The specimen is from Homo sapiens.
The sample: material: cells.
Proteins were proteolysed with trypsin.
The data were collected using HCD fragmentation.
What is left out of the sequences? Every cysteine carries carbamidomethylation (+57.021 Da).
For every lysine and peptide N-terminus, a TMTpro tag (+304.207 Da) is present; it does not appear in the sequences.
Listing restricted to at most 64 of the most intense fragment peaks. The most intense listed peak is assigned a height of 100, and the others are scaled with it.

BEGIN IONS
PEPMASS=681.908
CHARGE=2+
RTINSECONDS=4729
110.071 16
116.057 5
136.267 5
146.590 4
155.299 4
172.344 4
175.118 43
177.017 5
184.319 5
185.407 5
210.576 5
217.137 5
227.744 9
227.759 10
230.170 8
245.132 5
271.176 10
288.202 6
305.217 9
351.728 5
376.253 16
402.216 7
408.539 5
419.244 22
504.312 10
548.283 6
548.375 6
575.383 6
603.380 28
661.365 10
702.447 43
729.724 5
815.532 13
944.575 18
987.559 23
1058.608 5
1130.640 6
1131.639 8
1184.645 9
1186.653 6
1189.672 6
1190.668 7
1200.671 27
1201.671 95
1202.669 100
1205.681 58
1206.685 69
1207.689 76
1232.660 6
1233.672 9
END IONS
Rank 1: AAGVVLEMIR
Confidence: 99%
Alternative assignments: none found
Modifications: only the fixed ones | Molecular formula: C54[13C]7H108N14[15N]2O16S | Calculated monoisotopic mass: 1361.8025 Da | Explained intensity: 31% | Protein match: RuvB-like 2 (RUVBL2, Q9Y230) | Protein positions: 55-64
Matched peaks: 175.118 [y1], 288.202 [y2], 419.244 [y3], 548.283 [y4], 661.365 [y5], 987.559 [y9], 376.253 [b1], 504.312 [b3], 603.380 [b4], 702.447 [b5], 815.532 [b6], 944.575 [b7], 271.176 [y2-NH3], 402.216 [y3-NH3], 575.383 [a4], 305.217 [intact tag]